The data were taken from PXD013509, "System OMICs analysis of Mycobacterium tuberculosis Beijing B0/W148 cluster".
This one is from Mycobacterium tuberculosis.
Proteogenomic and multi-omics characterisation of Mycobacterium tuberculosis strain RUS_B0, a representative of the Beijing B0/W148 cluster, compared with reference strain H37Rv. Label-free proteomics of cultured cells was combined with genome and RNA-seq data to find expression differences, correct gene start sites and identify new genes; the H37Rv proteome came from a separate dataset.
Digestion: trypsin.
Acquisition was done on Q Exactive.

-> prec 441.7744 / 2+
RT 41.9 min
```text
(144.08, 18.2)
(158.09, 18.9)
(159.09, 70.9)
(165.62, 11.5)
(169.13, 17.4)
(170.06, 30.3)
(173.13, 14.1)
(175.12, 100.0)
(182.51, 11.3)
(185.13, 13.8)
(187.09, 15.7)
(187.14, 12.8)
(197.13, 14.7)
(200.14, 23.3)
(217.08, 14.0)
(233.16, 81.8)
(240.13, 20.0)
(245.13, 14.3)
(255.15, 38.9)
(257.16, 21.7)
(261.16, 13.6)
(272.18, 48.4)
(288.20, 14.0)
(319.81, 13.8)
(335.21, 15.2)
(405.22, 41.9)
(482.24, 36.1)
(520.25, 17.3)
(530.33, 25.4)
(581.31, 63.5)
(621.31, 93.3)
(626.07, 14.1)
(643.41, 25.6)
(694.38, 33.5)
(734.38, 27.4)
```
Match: [Gln->pyro-Glu]-QKLELLR
Certainty: secure, 98%
Formula: C40H71N11O11
Bond coverage: 4 of 6
Order taken from the database: Q1-K2, E4-L5
Peak assignments:
* 175.12 = y1 +R
* 288.20 = y2 +L
* 530.33 = y4 +EL
* 643.41 = y5 +L
* 240.13 = b2 +[Gln->pyro-Glu]-QK
* 158.09 = y1-NH3
* 335.21 = b3-H2O